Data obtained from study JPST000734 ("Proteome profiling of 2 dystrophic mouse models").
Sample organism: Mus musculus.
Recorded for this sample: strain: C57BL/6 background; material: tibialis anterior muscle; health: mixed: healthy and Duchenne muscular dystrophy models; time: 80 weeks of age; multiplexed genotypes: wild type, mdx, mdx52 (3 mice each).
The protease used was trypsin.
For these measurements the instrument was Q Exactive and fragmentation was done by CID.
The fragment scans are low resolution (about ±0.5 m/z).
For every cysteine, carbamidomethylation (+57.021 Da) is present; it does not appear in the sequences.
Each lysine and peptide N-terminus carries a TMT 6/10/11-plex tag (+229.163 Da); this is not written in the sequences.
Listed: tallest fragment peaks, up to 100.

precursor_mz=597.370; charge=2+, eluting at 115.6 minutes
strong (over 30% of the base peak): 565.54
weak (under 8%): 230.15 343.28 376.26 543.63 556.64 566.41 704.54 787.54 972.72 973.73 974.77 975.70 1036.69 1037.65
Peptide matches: {"M[Oxidation]LLTGGK": "90%"}
Modified residues: oxidation on M1; Elemental formula: C47[13C]8H98N10[15N]2O14S; Calculated mass: 1192.7255 Da; Matched intensity: 1%; Cleavages seen: 1 of 6; Protein match: Protein TANC2 (Tanc2, A2A690); Location: 8-14; Measured neutral mass: 1192.725 Da; Stretches of unproven order: M1-G6
Explained peaks: y1 +K = 376.26